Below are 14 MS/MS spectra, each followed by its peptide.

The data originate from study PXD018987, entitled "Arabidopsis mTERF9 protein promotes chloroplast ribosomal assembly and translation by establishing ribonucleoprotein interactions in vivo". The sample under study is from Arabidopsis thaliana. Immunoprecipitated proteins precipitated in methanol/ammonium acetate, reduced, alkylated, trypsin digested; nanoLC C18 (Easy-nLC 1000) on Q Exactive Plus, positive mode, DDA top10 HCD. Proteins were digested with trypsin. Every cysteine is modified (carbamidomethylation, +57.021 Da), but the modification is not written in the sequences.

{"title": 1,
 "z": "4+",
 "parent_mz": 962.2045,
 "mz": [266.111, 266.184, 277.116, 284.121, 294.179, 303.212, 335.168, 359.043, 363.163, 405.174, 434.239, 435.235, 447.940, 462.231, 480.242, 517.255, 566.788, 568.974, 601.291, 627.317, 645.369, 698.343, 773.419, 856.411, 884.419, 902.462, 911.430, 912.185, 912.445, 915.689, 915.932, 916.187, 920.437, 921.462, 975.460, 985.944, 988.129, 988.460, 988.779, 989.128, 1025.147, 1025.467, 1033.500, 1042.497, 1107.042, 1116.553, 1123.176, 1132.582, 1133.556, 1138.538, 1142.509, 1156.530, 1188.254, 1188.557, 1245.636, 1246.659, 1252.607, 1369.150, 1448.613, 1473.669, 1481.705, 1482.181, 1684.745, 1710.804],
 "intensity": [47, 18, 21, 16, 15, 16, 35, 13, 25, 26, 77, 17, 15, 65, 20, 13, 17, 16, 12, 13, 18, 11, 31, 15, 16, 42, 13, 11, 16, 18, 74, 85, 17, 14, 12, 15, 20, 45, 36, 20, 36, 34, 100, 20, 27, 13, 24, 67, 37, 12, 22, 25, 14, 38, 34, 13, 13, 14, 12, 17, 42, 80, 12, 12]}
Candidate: EGPPVFEQPEMTYEKLMEYGNMLVMEQENVKR
Certainty: 90%
Other contenders: -
Chemical formula: C168H261N41O54S4 | Precursor mass error: +1.8 ppm | Cleavages seen: 16 of 31
Fragment annotation: 303.212 -> y2 | 645.369 -> y5 | 773.419 -> y6 | 902.462 -> y7 | 1033.500 -> y8 | 517.255 -> y8 2+ | 1132.582 -> y9 | 566.788 -> y9 2+ | 1245.636 -> y10 | 1710.804 -> y14 | 920.437 -> y15 2+ | 985.944 -> y16 2+ | 1042.497 -> y17 2+ | 1252.607 -> y20 2+ | 1481.705 -> y24 2+ | 988.129 -> y24 3+ | 284.121 -> b3 | 480.242 -> b5 | 627.317 -> b6 | 884.419 -> b8 | 911.430 -> y15-H2O 2+ | 266.111 -> b3-H2O | 363.163 -> b4-H2O | 462.231 -> b5-H2O | 856.411 -> a8 | 294.179 -> int. PPV | 405.174 -> int. FEQ | 601.291 -> int. PVFEQ | 698.343 -> int. PPVFEQ | 988.460 -> y24 3+ 13C

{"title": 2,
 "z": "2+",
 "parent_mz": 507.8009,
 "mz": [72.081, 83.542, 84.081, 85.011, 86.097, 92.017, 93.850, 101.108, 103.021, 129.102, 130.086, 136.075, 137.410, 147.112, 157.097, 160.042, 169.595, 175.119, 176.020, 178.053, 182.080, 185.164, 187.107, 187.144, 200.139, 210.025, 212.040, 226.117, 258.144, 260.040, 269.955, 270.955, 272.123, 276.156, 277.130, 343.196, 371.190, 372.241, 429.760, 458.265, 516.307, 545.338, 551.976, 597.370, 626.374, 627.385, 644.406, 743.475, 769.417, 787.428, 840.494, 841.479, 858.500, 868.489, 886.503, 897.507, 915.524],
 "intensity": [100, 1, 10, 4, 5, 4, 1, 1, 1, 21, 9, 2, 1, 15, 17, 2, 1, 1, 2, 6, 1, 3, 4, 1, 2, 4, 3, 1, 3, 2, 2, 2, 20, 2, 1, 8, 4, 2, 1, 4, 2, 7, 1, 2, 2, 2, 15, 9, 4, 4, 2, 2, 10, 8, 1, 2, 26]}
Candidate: VGDVVRLEK
Certainty: 99%
Other contenders: -
Chemical formula: C44H79N13O14 | Precursor mass error: +0.3 ppm | Cleavages seen: 7 of 8
Fragment annotation: 147.112 -> y1 | 276.156 -> y2 | 545.338 -> y4 | 644.406 -> y5 | 743.475 -> y6 | 372.241 -> y6 2+ | 858.500 -> y7 | 429.760 -> y7 2+ | 915.524 -> y8 | 458.265 -> y8 2+ | 157.097 -> b2 | 272.123 -> b3 | 371.190 -> b4 | 868.489 -> b8 | 130.086 -> y1-NH3 | 258.144 -> y2-H2O | 627.385 -> y5-NH3 | 840.494 -> y7-H2O | 841.479 -> y7-NH3 | 897.507 -> y8-H2O | 129.102 -> a2 | 343.196 -> a4 | 72.081 -> imm. V | 84.081 -> imm. K-NH3 | 86.097 -> imm. L/I | 101.108 -> imm. K

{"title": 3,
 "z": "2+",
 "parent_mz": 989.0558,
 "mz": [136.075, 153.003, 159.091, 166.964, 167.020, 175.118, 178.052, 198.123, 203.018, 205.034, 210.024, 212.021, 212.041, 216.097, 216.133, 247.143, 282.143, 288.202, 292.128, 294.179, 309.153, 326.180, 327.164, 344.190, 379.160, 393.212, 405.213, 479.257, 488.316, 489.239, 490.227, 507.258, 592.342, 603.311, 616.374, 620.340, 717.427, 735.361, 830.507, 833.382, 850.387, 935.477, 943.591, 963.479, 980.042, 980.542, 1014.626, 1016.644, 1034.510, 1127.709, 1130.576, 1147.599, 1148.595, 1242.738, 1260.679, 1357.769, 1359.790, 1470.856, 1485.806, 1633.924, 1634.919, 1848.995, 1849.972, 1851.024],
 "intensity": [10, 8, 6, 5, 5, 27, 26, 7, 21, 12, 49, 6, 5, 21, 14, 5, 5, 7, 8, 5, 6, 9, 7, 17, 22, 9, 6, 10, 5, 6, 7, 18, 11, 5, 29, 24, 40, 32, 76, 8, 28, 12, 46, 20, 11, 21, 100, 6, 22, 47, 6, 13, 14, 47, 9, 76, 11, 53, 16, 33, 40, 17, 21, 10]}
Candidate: KSQYLDDIAILTGATVIR
Certainty: 99%
Other contenders: -
Chemical formula: C88H149N23O28 | Precursor mass error: +1.4 ppm | Cleavages seen: 15 of 17
Fragment annotation: 175.118 -> y1 | 288.202 -> y2 | 488.316 -> y4 | 616.374 -> y6 | 717.427 -> y7 | 830.507 -> y8 | 943.591 -> y9 | 1014.626 -> y10 | 1127.709 -> y11 | 1242.738 -> y12 | 1357.769 -> y13 | 1470.856 -> y14 | 1633.924 -> y15 | 1848.995 -> y17 | 216.133 -> b2 | 344.190 -> b3 | 507.258 -> b4 | 620.340 -> b5 | 735.361 -> b6 | 850.387 -> b7 | 963.479 -> b8 | 1034.510 -> b9 | 1147.599 -> b10 | 1260.679 -> b11 | 198.123 -> b2-H2O | 326.180 -> b3-H2O | 327.164 -> b3-NH3 | 489.239 -> b4-H2O | 490.227 -> b4-NH3 | 603.311 -> b5-NH3 | 1130.576 -> b10-NH3 | 479.257 -> a4 | 592.342 -> a5 | 935.477 -> a8 | 980.042 -> precursor-H2O 2+ | 980.542 -> precursor-NH3 2+ | 216.097 -> int. SQ | 292.128 -> int. QY | 379.160 -> int. SQY | 405.213 -> int. QYL | 136.075 -> imm. Y | 1148.595 -> b10 13C | 1634.919 -> y15 13C

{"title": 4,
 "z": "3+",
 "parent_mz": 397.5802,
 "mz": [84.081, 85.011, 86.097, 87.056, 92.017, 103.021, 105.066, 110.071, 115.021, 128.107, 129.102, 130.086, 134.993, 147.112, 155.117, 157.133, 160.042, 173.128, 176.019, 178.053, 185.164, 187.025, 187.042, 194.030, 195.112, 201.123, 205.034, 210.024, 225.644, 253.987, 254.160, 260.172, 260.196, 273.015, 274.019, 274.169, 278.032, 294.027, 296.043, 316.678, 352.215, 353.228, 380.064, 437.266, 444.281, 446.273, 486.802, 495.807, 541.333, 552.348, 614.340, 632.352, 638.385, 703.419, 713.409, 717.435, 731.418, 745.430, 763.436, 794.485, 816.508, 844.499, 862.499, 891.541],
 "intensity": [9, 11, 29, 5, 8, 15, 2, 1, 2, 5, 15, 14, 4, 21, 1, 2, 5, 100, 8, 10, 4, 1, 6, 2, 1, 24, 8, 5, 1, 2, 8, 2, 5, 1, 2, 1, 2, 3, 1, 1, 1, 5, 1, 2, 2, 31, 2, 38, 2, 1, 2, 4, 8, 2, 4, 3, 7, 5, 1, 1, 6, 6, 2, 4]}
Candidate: SIVPRPPPSLK
Certainty: 99%
Other contenders: -
Chemical formula: C55H95N15O14 | Precursor mass error: +0.4 ppm | Cleavages seen: 10 of 10
Fragment annotation: 147.112 -> y1 | 260.196 -> y2 | 444.281 -> y4 | 541.333 -> y5 | 638.385 -> y6 | 794.485 -> y7 | 891.541 -> y8 | 446.273 -> y8 2+ | 495.807 -> y9 2+ | 552.348 -> y10 2+ | 201.123 -> b2 | 844.499 -> b8 | 129.102 -> y1-H2O | 130.086 -> y1-NH3 | 437.266 -> y8-H2O 2+ | 486.802 -> y9-H2O 2+ | 173.128 -> a2 | 816.508 -> a8 | 195.112 -> int. PP | 254.160 -> int. PR | 353.228 -> int. VPR | 632.352 -> int. PRPPPS | 84.081 -> imm. K-NH3 | 86.097 -> imm. L/I

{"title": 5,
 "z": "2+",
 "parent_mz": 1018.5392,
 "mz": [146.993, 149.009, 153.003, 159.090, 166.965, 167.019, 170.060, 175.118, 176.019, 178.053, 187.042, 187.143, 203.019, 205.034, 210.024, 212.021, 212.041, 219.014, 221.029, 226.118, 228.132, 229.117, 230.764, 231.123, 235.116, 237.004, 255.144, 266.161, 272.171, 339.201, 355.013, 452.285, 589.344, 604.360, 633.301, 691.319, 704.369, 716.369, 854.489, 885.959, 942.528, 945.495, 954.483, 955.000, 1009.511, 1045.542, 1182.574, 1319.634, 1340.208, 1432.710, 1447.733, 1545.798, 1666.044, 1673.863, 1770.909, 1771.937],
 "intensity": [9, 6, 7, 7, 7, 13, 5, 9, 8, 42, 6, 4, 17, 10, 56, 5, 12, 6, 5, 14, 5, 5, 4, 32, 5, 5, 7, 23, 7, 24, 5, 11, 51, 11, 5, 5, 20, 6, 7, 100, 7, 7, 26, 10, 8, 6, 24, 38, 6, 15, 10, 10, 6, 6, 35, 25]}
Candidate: KHPQLLHYSIDDGFLPR
Certainty: 99%
Other contenders: -
Chemical formula: C94H142N26O25 | Precursor mass error: -0.0 ppm | Cleavages seen: 11 of 16
Fragment annotation: 175.118 -> y1 | 272.171 -> y2 | 589.344 -> y5 | 704.369 -> y6 | 1182.574 -> y10 | 1319.634 -> y11 | 1432.710 -> y12 | 1545.798 -> y13 | 1673.863 -> y14 | 1770.909 -> y15 | 885.959 -> y15 2+ | 954.483 -> y16 2+ | 266.161 -> b2 | 604.360 -> b5 | 854.489 -> b7 | 1447.733 -> b12 | 255.144 -> y2-NH3 | 226.118 -> int. PQ | 229.117 -> int. ID | 235.116 -> int. HP | 339.201 -> int. PQL | 452.285 -> int. PQLL

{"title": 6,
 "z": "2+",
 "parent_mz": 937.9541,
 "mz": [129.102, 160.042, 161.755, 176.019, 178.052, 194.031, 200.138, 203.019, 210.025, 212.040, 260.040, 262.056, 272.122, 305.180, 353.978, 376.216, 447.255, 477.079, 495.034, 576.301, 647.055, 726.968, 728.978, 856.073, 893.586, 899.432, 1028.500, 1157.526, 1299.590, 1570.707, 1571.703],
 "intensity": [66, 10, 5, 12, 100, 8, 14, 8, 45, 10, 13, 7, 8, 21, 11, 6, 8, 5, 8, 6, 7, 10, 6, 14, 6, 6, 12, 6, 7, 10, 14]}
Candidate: KLQEEEAAEEAAEAAKSA
Certainty: 90%
Other contenders: -
Chemical formula: C77H127N21O33 | Precursor mass error: +1.7 ppm | Cleavages seen: 7 of 17
Fragment annotation: 305.180 -> y3 | 376.216 -> y4 | 447.255 -> y5 | 576.301 -> y6 | 899.432 -> b8 | 1028.500 -> b9 | 1157.526 -> b10 | 1299.590 -> b12 | 1570.707 -> b15 | 1571.703 -> b15 13C

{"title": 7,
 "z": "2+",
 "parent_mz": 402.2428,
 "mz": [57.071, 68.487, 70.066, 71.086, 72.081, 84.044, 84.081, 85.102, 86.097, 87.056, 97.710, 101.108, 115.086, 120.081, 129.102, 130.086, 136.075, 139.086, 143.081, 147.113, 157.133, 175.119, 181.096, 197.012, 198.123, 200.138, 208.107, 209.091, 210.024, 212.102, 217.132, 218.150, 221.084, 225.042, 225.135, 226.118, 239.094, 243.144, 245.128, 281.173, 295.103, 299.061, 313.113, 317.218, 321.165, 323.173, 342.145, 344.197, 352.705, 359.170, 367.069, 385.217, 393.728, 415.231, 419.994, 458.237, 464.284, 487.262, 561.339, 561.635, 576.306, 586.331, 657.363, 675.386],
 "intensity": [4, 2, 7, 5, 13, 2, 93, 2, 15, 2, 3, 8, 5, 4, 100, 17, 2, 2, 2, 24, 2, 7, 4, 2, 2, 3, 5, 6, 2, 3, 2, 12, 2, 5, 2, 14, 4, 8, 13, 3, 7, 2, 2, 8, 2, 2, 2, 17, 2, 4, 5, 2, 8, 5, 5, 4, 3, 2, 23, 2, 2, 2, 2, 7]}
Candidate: KNPFVAK
Certainty: 99%
Other contenders: -
Chemical formula: C38H62N10O9 | Precursor mass error: +1.1 ppm | Cleavages seen: 6 of 6
Fragment annotation: 147.113 -> y1 | 218.150 -> y2 | 317.218 -> y3 | 464.284 -> y4 | 561.339 -> y5 | 281.173 -> y5 2+ | 675.386 -> y6 | 243.144 -> b2 | 487.262 -> b4 | 586.331 -> b5 | 657.363 -> b6 | 129.102 -> y1-H2O | 130.086 -> y1-NH3 | 200.138 -> y2-H2O | 225.135 -> b2-H2O | 226.118 -> b2-NH3 | 323.173 -> b3-NH3 | 101.108 -> a1 | 393.728 -> precursor-NH3 2+ | 344.197 -> int. PFV | 359.170 -> int. NPF | 415.231 -> int. PFVA | 458.237 -> int. NPFV | 70.066 -> imm. P | 72.081 -> imm. V | 84.081 -> imm. K-NH3 | 87.056 -> imm. N | 120.081 -> imm. F

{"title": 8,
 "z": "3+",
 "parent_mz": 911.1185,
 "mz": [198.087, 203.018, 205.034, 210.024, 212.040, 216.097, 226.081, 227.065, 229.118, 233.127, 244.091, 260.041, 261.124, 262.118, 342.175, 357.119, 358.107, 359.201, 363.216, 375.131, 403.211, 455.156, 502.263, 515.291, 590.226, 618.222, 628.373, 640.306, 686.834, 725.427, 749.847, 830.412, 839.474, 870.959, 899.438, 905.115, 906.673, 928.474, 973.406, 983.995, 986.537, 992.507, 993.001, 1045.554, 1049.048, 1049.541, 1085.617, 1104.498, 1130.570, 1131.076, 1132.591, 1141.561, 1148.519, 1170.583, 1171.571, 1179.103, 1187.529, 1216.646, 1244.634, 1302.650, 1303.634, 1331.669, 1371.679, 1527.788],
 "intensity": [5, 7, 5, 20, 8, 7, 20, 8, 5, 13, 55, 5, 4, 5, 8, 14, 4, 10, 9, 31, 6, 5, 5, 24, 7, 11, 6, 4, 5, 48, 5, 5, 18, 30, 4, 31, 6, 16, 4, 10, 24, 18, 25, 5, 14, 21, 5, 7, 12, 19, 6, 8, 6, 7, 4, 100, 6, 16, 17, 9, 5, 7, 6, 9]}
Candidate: QDMPYLQDGRPVDMVFNPLGVPSR
Certainty: 99%
Other contenders: -
Chemical formula: C120H187N33O36S2 | Precursor mass error: +2.9 ppm | Cleavages seen: 17 of 23
Fragment annotation: 359.201 -> y3 | 515.291 -> y5 | 628.373 -> y6 | 725.427 -> y7 | 363.216 -> y7 2+ | 839.474 -> y8 | 986.537 -> y9 | 1085.617 -> y10 | 1216.646 -> y11 | 1331.669 -> y12 | 1527.788 -> y14 | 870.959 -> y16 2+ | 928.474 -> y17 2+ | 992.507 -> y18 2+ | 1049.048 -> y19 2+ | 1130.570 -> y20 2+ | 1179.103 -> y21 2+ | 1244.634 -> y22 2+ | 244.091 -> b2 | 375.131 -> b3 | 342.175 -> y3-NH3 | 983.995 -> y18-NH3 2+ | 1170.583 -> y21-NH3 2+ | 226.081 -> b2-H2O | 227.065 -> b2-NH3 | 357.119 -> b3-H2O | 358.107 -> b3-NH3 | 455.156 -> b4-NH3 | 618.222 -> b5-NH3 | 973.406 -> b8-H2O | 216.097 -> a2 | 905.115 -> precursor-H2O 3+ | 233.127 -> int. PY-CO | 261.124 -> int. PY | 262.118 -> int. FN | 502.263 -> int. PYLQ | 993.001 -> y18 2+ 13C | 1049.541 -> y19 2+ 13C | 1131.076 -> y20 2+ 13C

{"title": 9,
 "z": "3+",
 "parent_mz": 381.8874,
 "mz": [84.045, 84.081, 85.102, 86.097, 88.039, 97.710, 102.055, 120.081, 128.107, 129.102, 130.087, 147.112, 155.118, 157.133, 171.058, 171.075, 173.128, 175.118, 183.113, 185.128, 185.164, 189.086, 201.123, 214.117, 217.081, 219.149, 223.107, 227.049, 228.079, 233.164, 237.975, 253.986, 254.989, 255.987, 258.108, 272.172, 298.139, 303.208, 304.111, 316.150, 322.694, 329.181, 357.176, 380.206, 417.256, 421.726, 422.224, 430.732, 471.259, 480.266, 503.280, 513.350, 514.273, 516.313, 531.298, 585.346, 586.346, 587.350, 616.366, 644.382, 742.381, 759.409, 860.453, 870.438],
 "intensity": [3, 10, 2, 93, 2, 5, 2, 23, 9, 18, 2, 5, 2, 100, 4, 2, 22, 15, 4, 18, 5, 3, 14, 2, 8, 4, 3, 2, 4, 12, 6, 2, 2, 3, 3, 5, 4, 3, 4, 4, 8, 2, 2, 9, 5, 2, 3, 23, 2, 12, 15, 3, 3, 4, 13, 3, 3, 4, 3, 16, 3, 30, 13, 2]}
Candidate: AIVTDLNNKR
Certainty: 99%
Other contenders: -
Chemical formula: C48H86N16O16 | Precursor mass error: -0.3 ppm | Cleavages seen: 7 of 9
Fragment annotation: 175.118 -> y1 | 417.256 -> y3 | 531.298 -> y4 | 644.382 -> y5 | 322.694 -> y5 2+ | 759.409 -> y6 | 380.206 -> y6 2+ | 860.453 -> y7 | 430.732 -> y7 2+ | 480.266 -> y8 2+ | 185.128 -> b2 | 514.273 -> y4-NH3 | 742.381 -> y6-NH3 | 421.726 -> y7-H2O 2+ | 471.259 -> y8-H2O 2+ | 157.133 -> a2 | 173.128 -> int. VT-CO | 183.113 -> int. VT-H2O | 189.086 -> int. TD-CO | 201.123 -> int. VT | 217.081 -> int. TD | 298.139 -> int. VTD-H2O | 316.150 -> int. VTD | 84.081 -> imm. K-NH3 | 86.097 -> imm. L/I | 88.039 -> imm. D

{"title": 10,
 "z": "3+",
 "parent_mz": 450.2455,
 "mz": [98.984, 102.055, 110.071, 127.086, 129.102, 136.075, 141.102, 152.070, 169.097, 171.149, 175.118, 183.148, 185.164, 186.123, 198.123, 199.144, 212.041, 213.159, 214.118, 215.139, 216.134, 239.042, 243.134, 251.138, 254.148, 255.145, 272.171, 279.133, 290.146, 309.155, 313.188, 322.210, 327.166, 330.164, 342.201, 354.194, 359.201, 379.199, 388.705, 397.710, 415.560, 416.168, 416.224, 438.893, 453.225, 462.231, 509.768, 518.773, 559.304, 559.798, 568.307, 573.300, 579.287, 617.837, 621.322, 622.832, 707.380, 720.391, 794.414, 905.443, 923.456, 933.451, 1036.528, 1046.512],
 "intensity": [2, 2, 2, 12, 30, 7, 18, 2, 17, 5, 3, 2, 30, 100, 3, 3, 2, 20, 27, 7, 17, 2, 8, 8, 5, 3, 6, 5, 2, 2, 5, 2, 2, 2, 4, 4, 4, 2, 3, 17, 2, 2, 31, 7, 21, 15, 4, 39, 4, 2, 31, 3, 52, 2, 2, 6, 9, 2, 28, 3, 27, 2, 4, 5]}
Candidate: NVVLESKYGSPR
Certainty: 99%
Other contenders: -
Chemical formula: C59H97N17O19 | Precursor mass error: +0.0 ppm | Cleavages seen: 11 of 11
Fragment annotation: 175.118 -> y1 | 272.171 -> y2 | 359.201 -> y3 | 416.224 -> y4 | 579.287 -> y5 | 290.146 -> y5 2+ | 707.380 -> y6 | 354.194 -> y6 2+ | 794.414 -> y7 | 397.710 -> y7 2+ | 923.456 -> y8 | 462.231 -> y8 2+ | 518.773 -> y9 2+ | 568.307 -> y10 2+ | 617.837 -> y11 2+ | 214.118 -> b2 | 313.188 -> b3 | 255.145 -> y2-NH3 | 388.705 -> y7-H2O 2+ | 905.443 -> y8-H2O | 453.225 -> y8-H2O 2+ | 509.768 -> y9-H2O 2+ | 559.304 -> y10-H2O 2+ | 559.798 -> y10-NH3 2+ | 186.123 -> a2 | 171.149 -> int. VV-CO | 185.164 -> int. VL-CO | 198.123 -> int. SK-H2O | 199.144 -> int. VV | 213.159 -> int. VL | 215.139 -> int. LE-CO | 216.134 -> int. SK | 243.134 -> int. LE | 330.164 -> int. LES | 342.201 -> int. VLE | 379.199 -> int. SKY | 102.055 -> imm. E | 136.075 -> imm. Y

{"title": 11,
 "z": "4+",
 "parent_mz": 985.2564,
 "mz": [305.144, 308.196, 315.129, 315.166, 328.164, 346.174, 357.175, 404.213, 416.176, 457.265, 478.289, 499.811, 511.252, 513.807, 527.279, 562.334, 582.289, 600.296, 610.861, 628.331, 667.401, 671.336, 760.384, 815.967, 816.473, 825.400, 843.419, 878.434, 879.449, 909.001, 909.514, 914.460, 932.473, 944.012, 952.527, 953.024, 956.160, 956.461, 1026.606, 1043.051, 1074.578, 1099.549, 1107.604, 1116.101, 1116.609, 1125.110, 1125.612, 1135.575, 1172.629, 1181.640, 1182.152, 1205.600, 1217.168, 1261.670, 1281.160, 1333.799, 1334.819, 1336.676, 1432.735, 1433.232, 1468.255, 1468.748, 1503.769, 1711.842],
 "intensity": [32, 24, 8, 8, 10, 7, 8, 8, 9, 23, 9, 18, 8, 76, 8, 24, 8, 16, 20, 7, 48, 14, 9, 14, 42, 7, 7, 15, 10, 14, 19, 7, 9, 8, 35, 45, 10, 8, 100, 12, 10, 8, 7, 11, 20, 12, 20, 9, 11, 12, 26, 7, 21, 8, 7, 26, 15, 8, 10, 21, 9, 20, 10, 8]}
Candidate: RKPTVYAPLPPLPAEWSPFTLASDDGGAATAAGDLVSGAA
Certainty: 90%
Other contenders: -
Chemical formula: C178H273N45O56 | Precursor mass error: +1.7 ppm | Cleavages seen: 19 of 39
Fragment annotation: 305.144 -> y4 | 404.213 -> y5 | 760.384 -> y9 | 932.473 -> y11 | 816.473 -> b7 | 457.265 -> b8 2+ | 1026.606 -> b9 | 513.807 -> b9 2+ | 562.334 -> b10 2+ | 610.861 -> b11 2+ | 1333.799 -> b12 | 667.401 -> b12 2+ | 815.967 -> b15 2+ | 909.001 -> b16 2+ | 952.527 -> b17 2+ | 1074.578 -> b19 2+ | 1125.110 -> b20 2+ | 1181.640 -> b21 2+ | 1217.168 -> b22 2+ | 1432.735 -> b27 2+ | 1468.255 -> b28 2+ | 1503.769 -> b29 2+ | 671.336 -> y8-H2O | 914.460 -> y11-H2O | 944.012 -> b17-NH3 2+ | 1116.101 -> b20-H2O 2+ | 308.196 -> int. PLP | 315.129 -> int. AAGD | 315.166 -> int. AATA | 328.164 -> int. PFT-H2O | 346.174 -> int. PFT | 357.175 -> int. AGDL | 953.024 -> b17 2+ 13C | 1116.609 -> b20-H2O 2+ 13C | 1125.612 -> b20 2+ 13C | 1182.152 -> b21 2+ 13C | 1433.232 -> b27 2+ 13C | 1468.748 -> b28 2+ 13C

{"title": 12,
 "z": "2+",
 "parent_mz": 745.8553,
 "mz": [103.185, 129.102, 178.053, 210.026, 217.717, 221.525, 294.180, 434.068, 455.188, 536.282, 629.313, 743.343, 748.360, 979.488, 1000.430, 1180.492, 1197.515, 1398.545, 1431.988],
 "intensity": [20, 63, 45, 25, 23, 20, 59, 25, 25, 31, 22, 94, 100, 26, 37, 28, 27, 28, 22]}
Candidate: KYQAHDPDNQFK
Certainty: 90%
Other contenders: -
Chemical formula: C66H95N19O21 | Precursor mass error: +0.7 ppm | Cleavages seen: 4 of 11
Fragment annotation: 294.180 -> y2 | 536.282 -> y4 | 748.360 -> y6 | 1000.430 -> y8 | 743.343 -> b6 | 1197.515 -> b10 | 129.102 -> y1-H2O | 1180.492 -> b10-NH3 | 455.188 -> int. PDNQ

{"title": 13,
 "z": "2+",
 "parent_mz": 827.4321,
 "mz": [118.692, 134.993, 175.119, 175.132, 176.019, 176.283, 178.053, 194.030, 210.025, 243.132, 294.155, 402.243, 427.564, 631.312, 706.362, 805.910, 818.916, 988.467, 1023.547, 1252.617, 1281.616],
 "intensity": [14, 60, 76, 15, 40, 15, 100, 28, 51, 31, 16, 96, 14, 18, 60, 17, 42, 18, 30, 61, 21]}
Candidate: IEIGPRDLENDQVR
Certainty: 90%
Other contenders: -
Chemical formula: C69H116N22O25 | Precursor mass error: +0.9 ppm | Cleavages seen: 5 of 13
Fragment annotation: 175.119 -> y1 | 402.243 -> y3 | 631.312 -> y5 | 988.467 -> y8 | 706.362 -> y12 2+ | 243.132 -> b2 | 1023.547 -> b9 | 1252.617 -> b11 | 1281.616 -> y11-NH3 | 818.916 -> precursor-NH3 2+

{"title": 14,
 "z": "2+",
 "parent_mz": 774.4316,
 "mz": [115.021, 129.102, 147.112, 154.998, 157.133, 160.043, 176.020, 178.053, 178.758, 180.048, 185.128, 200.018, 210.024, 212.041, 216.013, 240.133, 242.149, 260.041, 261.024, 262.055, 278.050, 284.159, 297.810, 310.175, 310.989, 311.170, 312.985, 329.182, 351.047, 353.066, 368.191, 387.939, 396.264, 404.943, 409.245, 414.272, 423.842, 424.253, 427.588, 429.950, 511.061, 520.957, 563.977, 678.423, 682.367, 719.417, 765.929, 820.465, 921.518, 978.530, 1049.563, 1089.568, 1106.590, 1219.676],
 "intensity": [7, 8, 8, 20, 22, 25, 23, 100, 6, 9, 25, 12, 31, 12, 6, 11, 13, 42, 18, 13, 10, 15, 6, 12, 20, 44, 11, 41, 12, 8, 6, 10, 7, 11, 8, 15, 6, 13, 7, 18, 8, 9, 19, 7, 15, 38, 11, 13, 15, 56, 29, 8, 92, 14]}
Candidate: ALGSIGAGTTPGRVYK
Certainty: 99%
Other contenders: -
Chemical formula: C68H114N20O21 | Precursor mass error: +1.2 ppm | Cleavages seen: 12 of 15
Fragment annotation: 147.112 -> y1 | 310.175 -> y2 | 409.245 -> y3 | 719.417 -> y6 | 820.465 -> y7 | 921.518 -> y8 | 978.530 -> y9 | 1049.563 -> y10 | 1106.590 -> y11 | 1219.676 -> y12 | 682.367 -> y14 2+ | 185.128 -> b2 | 242.149 -> b3 | 329.182 -> b4 | 129.102 -> y1-H2O | 1089.568 -> y11-NH3 | 311.170 -> b4-H2O | 424.253 -> b5-H2O | 157.133 -> a2